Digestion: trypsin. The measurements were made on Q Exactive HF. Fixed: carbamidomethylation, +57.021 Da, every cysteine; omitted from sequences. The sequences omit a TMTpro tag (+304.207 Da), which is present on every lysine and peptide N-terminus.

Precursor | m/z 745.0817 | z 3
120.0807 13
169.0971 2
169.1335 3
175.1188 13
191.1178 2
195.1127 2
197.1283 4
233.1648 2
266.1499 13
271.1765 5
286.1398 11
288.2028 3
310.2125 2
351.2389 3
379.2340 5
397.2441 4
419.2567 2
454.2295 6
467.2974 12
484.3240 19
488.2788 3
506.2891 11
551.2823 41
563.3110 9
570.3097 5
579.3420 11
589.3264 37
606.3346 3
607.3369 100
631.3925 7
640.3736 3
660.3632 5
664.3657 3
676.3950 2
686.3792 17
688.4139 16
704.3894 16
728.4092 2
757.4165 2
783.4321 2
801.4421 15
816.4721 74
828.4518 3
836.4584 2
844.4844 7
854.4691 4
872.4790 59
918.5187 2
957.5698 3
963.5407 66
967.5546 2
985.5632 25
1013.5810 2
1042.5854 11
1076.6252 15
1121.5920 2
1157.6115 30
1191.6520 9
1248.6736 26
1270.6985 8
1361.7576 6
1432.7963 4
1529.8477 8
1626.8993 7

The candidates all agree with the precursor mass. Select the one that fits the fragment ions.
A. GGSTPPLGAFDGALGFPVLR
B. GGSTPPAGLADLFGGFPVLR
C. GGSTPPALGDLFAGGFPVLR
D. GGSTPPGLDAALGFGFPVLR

Choice C, GGSTPPALGDLFAGGFPVLR.

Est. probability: 99%
Marked peaks: 120.0807 -> F immonium, 169.0971 -> int. PA, 169.1335 -> int. PV-CO, 175.1188 -> y1, 195.1127 -> int. PP, 197.1283 -> int. PV, 266.1499 -> int. PPA, 271.1765 -> y2-NH3, 286.1398 -> int. STP, 288.2028 -> y2, 310.2125 -> int. PVL, 379.2340 -> int. PPAL, 419.2567 -> b2, 454.2295 -> int. PALGD, 467.2974 -> y4-NH3, 484.3240 -> y4, 488.2788 -> b3-H2O, 506.2891 -> b3, 551.2823 -> int. PPALGD, 579.3420 -> a4, 589.3264 -> b4-H2O, 607.3369 -> b4, 631.3925 -> y5, 676.3950 -> a5, 686.3792 -> b5-H2O, 688.4139 -> y6, 704.3894 -> b5, 728.4092 -> y7-NH3, 783.4321 -> b6-H2O, 801.4421 -> b6, 816.4721 -> y8, 844.4844 -> a7, 854.4691 -> b7-H2O, 872.4790 -> b7, 957.5698 -> a8, 963.5407 -> y9, 967.5546 -> b8-H2O, 985.5632 -> b8, 1042.5854 -> b9, 1076.6252 -> y10, 1157.6115 -> b10, 1191.6520 -> y11, 1248.6736 -> y12, 1270.6985 -> b11, 1361.7576 -> y13, 1432.7963 -> y14, 1529.8477 -> y15, 1626.8993 -> y16